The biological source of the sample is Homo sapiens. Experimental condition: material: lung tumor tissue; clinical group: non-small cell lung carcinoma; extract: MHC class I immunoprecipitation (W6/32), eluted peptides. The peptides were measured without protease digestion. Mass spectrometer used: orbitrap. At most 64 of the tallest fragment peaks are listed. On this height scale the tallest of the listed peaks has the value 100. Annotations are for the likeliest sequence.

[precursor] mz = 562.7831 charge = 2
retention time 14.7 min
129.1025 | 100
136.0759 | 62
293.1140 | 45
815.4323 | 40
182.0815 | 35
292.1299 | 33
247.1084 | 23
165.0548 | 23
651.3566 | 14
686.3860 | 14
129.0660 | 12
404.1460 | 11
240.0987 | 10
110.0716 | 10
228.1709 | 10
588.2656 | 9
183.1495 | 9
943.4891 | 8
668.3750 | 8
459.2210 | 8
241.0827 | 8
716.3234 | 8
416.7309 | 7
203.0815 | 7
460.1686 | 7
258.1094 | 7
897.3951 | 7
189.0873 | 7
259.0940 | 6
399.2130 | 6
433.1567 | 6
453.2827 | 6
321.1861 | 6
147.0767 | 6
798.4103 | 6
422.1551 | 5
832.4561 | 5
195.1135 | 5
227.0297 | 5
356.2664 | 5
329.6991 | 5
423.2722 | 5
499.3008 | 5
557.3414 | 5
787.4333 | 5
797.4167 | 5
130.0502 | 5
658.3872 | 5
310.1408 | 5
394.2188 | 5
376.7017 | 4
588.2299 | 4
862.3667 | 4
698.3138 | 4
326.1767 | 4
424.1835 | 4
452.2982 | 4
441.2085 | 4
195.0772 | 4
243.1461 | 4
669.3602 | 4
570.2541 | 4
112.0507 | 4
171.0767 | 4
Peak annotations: y1 +Y at 182.0815; y2 +Q at 310.1408; y7 at 897.3951; b2 +KV at 228.1709; b3 +K at 356.2664; b5 +NS at 557.3414; b6 +E at 686.3860; b7 +E at 815.4323; b8 +Q at 943.4891; y2-H2O at 292.1299; y2-NH3 at 293.1140; y3-NH3 at 422.1551; b4-H2O at 452.2982; b4-NH3 at 453.2827; b6-H2O at 668.3750; b6-NH3 at 669.3602; b7-H2O at 797.4167; b7-H2O^2 at 399.2130; a6 at 658.3872; a7 at 787.4333; internal KNSE at 459.2210; internal NSEE at 460.1686; imm(Y) at 136.0759
Suggested sequence: KVKNSEEQY, probability 0.99
Modified residues: none
Error: +0.6 ppm
Explained intensity: 46%
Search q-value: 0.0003
Protein: Exosome RNA helicase MTR4 (MTREX, P42285)